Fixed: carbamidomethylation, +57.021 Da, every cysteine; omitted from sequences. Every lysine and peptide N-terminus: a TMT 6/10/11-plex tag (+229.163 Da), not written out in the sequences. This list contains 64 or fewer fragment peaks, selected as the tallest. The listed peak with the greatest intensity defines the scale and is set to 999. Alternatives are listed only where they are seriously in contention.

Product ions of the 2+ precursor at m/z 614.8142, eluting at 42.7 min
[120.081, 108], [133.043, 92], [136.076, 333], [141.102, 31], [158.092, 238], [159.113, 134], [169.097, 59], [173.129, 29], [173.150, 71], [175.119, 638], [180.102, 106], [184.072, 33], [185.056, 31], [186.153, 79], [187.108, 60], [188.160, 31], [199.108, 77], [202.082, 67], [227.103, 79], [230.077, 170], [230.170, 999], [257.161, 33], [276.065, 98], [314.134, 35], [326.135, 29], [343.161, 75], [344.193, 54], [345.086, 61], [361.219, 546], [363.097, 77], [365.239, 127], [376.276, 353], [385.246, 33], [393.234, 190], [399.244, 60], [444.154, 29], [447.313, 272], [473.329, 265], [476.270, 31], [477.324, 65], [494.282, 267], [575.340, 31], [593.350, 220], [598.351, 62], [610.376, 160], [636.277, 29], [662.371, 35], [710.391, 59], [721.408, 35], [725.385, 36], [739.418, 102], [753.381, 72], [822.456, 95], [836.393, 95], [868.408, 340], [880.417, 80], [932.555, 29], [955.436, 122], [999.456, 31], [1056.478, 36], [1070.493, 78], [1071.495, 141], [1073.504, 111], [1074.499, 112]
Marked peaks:
mz,ion
175.12,y1
361.22,y3
636.28,y5
836.39,y7
393.23,b1
494.28,b2
593.35,b3
753.38,b4
868.41,b5
955.44,b6
158.09,y1-NH3
257.16,y2-NH3
344.19,y3-NH3
476.27,b2-H2O
575.34,b3-H2O
365.24,a1
725.39,a4
159.11,int(SV-CO)
169.10,int(SV-H2O)
187.11,int(SV)
276.07,int(CD)
345.09,int(CDS-H2O)
363.10,int(CDS)
133.04,Imm-C(cam)
136.08,Imm-Y
230.17,whole tag
Ranked matches:
  YTVCDSVR - secure, 99%
Molecular formula: C49[13C]4H86N13[15N]O17S | Calculated mass: 1227.6121 Da | Precursor error: +1.5 ppm | Matched intensity: 60% | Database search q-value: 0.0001 | Species: Mus musculus | Precursor neutral mass: 1227.614 Da | Order not shown by the fragments: none

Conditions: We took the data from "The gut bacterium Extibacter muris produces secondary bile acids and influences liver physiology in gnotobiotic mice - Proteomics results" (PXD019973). The sample comes from Mus musculus. Sample details: material: liver. The enzyme used for digestion was trypsin. Data acquired on Q Exactive HF.